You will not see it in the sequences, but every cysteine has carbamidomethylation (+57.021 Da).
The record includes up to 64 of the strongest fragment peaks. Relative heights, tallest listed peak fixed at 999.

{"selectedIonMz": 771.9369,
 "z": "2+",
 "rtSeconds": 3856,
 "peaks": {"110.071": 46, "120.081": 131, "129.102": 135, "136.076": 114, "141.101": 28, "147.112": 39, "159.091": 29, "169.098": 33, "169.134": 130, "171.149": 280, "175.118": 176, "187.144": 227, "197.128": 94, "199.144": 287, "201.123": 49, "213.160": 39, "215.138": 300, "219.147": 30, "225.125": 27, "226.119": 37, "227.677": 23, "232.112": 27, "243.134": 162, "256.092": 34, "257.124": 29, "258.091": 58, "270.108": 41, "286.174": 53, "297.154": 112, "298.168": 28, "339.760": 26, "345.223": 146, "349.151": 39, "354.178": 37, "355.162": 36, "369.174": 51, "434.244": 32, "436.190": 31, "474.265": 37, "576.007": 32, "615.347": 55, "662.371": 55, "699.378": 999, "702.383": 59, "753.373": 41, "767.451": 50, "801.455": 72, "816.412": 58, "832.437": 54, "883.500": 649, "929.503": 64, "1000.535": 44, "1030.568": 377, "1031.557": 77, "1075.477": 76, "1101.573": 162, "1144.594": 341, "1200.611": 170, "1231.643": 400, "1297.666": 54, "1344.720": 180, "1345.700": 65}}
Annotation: 175.118: y1 | 345.223: y3 | 474.265: y4 | 699.378: y6 | 883.500: y8 | 1030.568: y9 | 1144.594: y10 | 1231.643: y11 | 1344.720: y12 | 199.144: b2 | 171.149: a2 | 141.101: internal AP-CO | 169.098: internal AP | 201.123: internal LS | 213.160: internal VL | 226.119: internal PQ | 297.154: internal APQ | 349.151: internal SNF | 355.162: internal PQE | 120.081: imm. F
Match: VVLSNFLAPQEGIR
Confidence: 99%
Share of listed intensity explained: 59%; Protein match: Methylosome subunit pICln (551690, A0A7M7GLF4); Protein positions: 2-15; Species: Apis mellifera; Order taken from the database: L7-A8, P9-Q10, G12-I13

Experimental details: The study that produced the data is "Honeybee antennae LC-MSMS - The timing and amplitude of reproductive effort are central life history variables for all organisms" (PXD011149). The analysed material came from Apis mellifera. The proteins were cleaved with trypsin. Source instrument: Q Exactive.